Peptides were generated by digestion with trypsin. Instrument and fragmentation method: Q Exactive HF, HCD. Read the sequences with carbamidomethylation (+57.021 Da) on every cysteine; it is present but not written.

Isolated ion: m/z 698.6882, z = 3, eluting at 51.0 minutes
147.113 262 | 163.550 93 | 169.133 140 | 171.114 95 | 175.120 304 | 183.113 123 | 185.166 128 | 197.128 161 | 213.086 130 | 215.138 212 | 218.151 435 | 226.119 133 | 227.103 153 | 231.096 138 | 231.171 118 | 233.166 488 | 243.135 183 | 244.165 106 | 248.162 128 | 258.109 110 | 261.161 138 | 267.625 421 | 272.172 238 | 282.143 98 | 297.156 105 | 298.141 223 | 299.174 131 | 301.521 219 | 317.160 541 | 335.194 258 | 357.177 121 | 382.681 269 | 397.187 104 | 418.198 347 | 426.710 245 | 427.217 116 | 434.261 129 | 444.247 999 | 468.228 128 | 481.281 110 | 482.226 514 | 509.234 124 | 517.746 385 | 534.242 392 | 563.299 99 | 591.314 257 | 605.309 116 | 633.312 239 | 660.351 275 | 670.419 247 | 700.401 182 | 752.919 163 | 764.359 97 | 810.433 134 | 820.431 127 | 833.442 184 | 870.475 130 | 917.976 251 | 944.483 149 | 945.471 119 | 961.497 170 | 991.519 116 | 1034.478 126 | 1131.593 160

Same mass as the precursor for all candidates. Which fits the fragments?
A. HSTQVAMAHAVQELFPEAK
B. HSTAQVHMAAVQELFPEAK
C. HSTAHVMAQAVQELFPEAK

C, which is HSTAHVMAQAVQELFPEAK. Totals of matched b and y ions: 10 for A, 11 for B and 18 for C.

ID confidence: 99%
Assignments:
147.113  y1
171.114  internal-AV
215.138  internal-EL-CO
218.151  y2
227.103  internal-PE
233.166  internal-LF-CO
243.135  internal-EL
258.109  internal-QE
261.161  internal-LF
267.625  b5 2+
298.141  internal-PEA
299.174  internal-QAV
317.160  b6 2+
357.177  internal-VQE
382.681  b7 2+
397.187  b4
418.198  b8 2+
427.217  y4-NH3
444.247  y4
482.226  b9 2+
509.234  b10-NH3 2+
517.746  b10 2+
534.242  b5
591.314  y5
633.312  b6
764.359  b7
833.442  y7
944.483  y8-NH3
961.497  y8
1034.478  b10
1131.593  y10